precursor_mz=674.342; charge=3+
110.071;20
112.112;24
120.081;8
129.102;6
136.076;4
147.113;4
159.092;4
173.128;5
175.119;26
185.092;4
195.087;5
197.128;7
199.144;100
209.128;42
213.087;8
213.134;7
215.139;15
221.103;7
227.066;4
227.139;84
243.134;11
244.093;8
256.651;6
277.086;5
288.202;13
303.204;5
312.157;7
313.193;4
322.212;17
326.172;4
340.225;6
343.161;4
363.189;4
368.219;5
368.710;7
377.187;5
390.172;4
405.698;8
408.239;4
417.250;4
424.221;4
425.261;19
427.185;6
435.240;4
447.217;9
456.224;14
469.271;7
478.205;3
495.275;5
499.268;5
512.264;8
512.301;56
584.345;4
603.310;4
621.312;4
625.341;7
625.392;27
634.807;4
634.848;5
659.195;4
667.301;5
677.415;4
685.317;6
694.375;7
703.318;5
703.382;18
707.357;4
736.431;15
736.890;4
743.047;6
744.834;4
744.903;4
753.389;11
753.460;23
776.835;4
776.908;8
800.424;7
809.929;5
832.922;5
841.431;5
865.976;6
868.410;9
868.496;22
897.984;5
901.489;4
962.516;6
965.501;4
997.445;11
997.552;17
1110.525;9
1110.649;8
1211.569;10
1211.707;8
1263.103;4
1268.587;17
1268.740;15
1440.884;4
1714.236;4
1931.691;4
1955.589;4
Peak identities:
  175.12 y1 +R
  288.20 y2 +L
  425.26 y3 +H
  213.13 y3++
  512.30 y4 +S
  256.65 y4++
  313.19 y5++ +L
  243.13 b2 +(ac)-IS
  377.19 b6++
  405.70 b7++ +G
  456.22 b8++ +T
  1268.59 b11 +LED
  634.81 b11++
  408.24 y3-NH3
  495.28 y4-NH3
  368.22 y6-H2O++
  368.71 y6-NH3++
  447.22 b8-H2O++
  215.14 a2
  110.07 imm(H)
Top candidate: (ac)-ISIEMHGTLEDQLSHLR
Posterior probability: 0.99
Theoretical neutral mass: 2020.0048 Da; Share of listed intensity explained: 25%; Bonds covered: 10 of 16; Organism: Homo sapiens; Precursor neutral mass: 2020.004 Da

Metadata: The sample was sourced from Homo sapiens. Recorded for this sample: clinical group: histologically normal; time: adult; material: gallbladder; extract: SDS-PAGE gel protein fractionation; method: gel fractionation, LTQ Orbitrap Elite; fraction: 09. Enzyme: trypsin. Method used for fragmentation: HCD.